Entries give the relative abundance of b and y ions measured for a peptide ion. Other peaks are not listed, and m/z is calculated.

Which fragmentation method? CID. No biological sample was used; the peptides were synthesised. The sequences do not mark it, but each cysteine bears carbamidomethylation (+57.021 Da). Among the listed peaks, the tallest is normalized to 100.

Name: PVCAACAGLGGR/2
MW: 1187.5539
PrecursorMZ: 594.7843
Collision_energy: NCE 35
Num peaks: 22
197.128 11 b2
232.140 5 y2
289.162 14 y3
357.159 27 b3
402.246 8 y4
428.196 16 b4
459.267 29 y5
496.724 38 y10²⁺
499.233 17 b5
530.305 25 y6
546.258 7 y11²⁺
659.264 8 b6
690.335 53 y7
730.301 11 b7
761.372 57 y8
787.323 5 b8
832.409 53 y9
900.407 9 b9
957.428 3 b10
992.440 100 y10
1014.450 1 b11
1091.508 5 y11

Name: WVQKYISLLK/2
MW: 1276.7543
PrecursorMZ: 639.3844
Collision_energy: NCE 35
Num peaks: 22
260.197 8 y2
286.155 18 b2
287.202 3 y5²⁺
373.281 6 y3
414.214 18 b3
432.781 1 y7²⁺
460.313 30 y4
496.811 12 y8²⁺
509.790 2 b8²⁺
542.309 6 b4
546.345 12 y9²⁺
566.332 1 b9²⁺
573.397 23 y5
705.372 8 b5
736.460 66 y6
818.456 16 b6
864.555 52 y7
905.488 7 b7
992.614 100 y8
1018.572 17 b8
1091.682 5 y9
1131.656 23 b9

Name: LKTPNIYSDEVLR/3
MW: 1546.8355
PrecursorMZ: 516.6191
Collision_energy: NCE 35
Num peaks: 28
175.119 8 y1
242.186 13 b2
258.661 1 y4²⁺
277.668 2 b5²⁺
288.203 12 y2
316.174 4 y5²⁺
334.211 13 b6²⁺
343.234 7 b3
359.690 14 y6²⁺
387.271 21 y3
415.742 40 b7²⁺
440.287 2 b4
441.222 37 y7²⁺
459.258 55 b8²⁺
497.764 8 y8²⁺
554.330 10 b5
581.293 9 b10²⁺
603.312 8 y10²⁺
630.827 3 b11²⁺
631.341 34 y5
653.836 41 y11²⁺
667.414 25 b6
687.369 5 b12²⁺
717.883 22 y12²⁺
718.373 100 y6
830.477 7 b7
881.436 19 y7
917.509 3 b8

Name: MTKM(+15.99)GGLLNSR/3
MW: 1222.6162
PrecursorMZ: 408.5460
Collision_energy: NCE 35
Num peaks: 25
175.119 7 y1
188.601 2 y3²⁺
233.095 17 b2
245.143 15 y4²⁺
262.151 9 y2
301.685 4 y5²⁺
311.638 2 b6²⁺
330.195 11 y6²⁺
358.706 24 y7²⁺
361.190 9 b3
368.180 20 b7²⁺
376.194 67 y3
424.722 13 b8²⁺
481.744 2 b9²⁺
489.278 52 y4
496.271 80 y9²⁺
508.226 7 b4
525.260 4 b10²⁺
546.795 100 y10²⁺
565.247 2 b5
602.362 9 y5
622.269 4 b6
659.383 7 y6
716.405 7 y7
735.353 11 b7

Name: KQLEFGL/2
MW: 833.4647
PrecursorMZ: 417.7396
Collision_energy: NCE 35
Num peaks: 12
132.102 20 y1
189.123 49 y2
257.161 10 b2
336.192 89 y3
352.192 20 b6²⁺
370.245 75 b3
465.234 63 y4
499.287 98 b4
578.318 38 y5
646.356 100 b5
703.377 96 b6
706.377 2 y6

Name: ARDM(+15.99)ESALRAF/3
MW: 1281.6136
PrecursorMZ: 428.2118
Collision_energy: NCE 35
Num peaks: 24
166.086 12 y1
228.146 3 b2
237.123 5 y2
245.608 3 b4²⁺
253.658 8 y4²⁺
289.176 12 y5²⁺
310.129 21 b5²⁺
332.692 21 y6²⁺
343.172 4 b3
353.645 76 b6²⁺
389.163 82 b7²⁺
393.224 24 y3
397.214 2 y7²⁺
445.705 19 b8²⁺
490.208 5 b4
506.309 100 y4
523.756 14 b9²⁺
528.245 3 y9²⁺
559.275 46 b10²⁺
577.346 58 y5
619.250 14 b5
664.378 13 y6
706.282 7 b6
777.320 5 b7